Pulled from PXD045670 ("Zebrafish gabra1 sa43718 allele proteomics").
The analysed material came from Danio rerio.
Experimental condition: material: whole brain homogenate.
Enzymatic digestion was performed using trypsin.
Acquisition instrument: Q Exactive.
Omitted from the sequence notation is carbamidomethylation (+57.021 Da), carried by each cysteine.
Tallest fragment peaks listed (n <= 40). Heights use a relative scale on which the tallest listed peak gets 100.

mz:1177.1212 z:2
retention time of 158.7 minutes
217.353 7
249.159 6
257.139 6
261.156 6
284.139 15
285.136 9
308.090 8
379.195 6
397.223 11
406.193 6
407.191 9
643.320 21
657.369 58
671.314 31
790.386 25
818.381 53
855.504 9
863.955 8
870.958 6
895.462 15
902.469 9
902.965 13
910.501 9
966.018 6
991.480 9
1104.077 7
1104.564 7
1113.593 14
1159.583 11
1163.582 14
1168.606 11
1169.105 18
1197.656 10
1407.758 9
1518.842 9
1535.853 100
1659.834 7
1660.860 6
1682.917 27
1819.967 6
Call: YLEQHFPQLNVENRPDILK
Estimated confidence: 90%
Also possible: -
Modifications: none
Formula: C107H165N29O31
Calculated mass: 2352.2226 Da
Precursor mass error: +2.2 ppm
Matched intensity: 57%
Cleavages seen: 6 of 18
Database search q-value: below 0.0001
Source protein: Heterochromatin protein 1-binding protein 3 (hp1bp3, A0A8M1NV21)
Position in protein: 252-270
Organism: Danio rerio
Order taken from the database: Y1-E3, P7-L9, N10-E12, N13-K19
Marked peaks: 855.504: y7, 1197.656: y10, 1535.853: y13, 1682.917: y14, 1819.967: y15, 910.501: y15^2+, 406.193: b3, 671.314: b5, 818.381: b6, 966.018: y16-NH3^2+, 249.159: a2, 643.320: a5, 790.386: a6, 1168.606: precursor-NH3^2+, 257.139: internal-HF-CO, 285.136: internal-HF, 1169.105: precursor-NH3^2+ M+1